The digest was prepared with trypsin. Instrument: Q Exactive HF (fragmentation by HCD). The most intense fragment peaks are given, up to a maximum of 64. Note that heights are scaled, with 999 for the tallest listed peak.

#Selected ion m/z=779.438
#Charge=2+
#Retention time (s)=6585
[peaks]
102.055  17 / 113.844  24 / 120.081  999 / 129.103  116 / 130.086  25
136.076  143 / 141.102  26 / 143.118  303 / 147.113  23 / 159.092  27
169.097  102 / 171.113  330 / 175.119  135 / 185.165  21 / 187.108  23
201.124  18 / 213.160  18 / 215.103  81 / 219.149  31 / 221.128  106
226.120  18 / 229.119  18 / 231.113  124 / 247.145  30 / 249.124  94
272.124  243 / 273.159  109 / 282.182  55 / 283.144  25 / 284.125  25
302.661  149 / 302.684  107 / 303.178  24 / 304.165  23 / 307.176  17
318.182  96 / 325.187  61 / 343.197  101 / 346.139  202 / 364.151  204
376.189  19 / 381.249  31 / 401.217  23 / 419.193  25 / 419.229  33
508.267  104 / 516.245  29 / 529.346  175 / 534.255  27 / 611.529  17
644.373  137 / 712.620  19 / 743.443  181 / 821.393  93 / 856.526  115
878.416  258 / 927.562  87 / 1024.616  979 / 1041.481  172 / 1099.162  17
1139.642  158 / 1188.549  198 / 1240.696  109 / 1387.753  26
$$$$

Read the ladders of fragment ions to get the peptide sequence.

The uncharged mass of the precursor at m/z 779.438 (2+) is 1556.861 Da.

We read the y series from the C-terminus, starting from water plus a proton (19.018):
y1 175.119: +156.101 = R
y2 303.178: +128.059 = Q
y4 529.346: +226.168 = possibly L/I + L/I
y5 644.373: +115.027 = D
y6 743.443: +99.070 = V
y7 856.526: +113.083 = L/I
y8 927.562: +71.036 = A
y9 1024.616: +97.054 = P
y10 1139.642: +115.026 = D
y11 1240.696: +101.054 = T
y12 1387.753: +147.057 = F
Beyond the last y ion, up to the whole peptide (MH+): 170.12 = a gap, perhaps A + V, or G + L/I

Take a proton (1.007) as the start and read the b series from the N-terminus:
b2 171.113: +170.106 = a gap, perhaps A + V, or G + L/I
b3 318.182: +147.069 = F
b4 419.229: +101.047 = T
b5 534.255: +115.026 = D

Result: <170.106>FTDPALVD<226.168>QR, incomplete where a mass is shown. Each L may be isoleucine.

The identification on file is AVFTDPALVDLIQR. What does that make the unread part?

- AV: calculated 170.106, observed 170.106
- LI: calculated 226.168, observed 226.168
The peptide's calculated mass is 1556.856 Da.

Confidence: 0.99
Assigned peaks: y1 175.119; y2 303.178; y4 529.346; y5 644.373; y6 743.443; y7 856.526; y8 927.562; y9 1024.616; y10 1139.642; y11 1240.696; y12 1387.753; b2 171.113; b3 318.182; b4 419.229; b5 534.255; b4-H2O 401.217; b5-H2O 516.245; a2 143.118; int PA-CO 141.102; int PA 169.097; int LV-CO 185.165; int VD-CO 187.108; int DL-CO 201.124; int LV 213.160; int VD 215.103; int VF-CO 219.149; int FT-CO 221.128; int DL 229.119; int FT-H2O 231.113; int VF 247.145; int FT 249.124; int PAL 282.182; int DPA 284.125; int FTD-H2O 346.139; int FTD 364.151; int PALV 381.249; imm(F) 120.081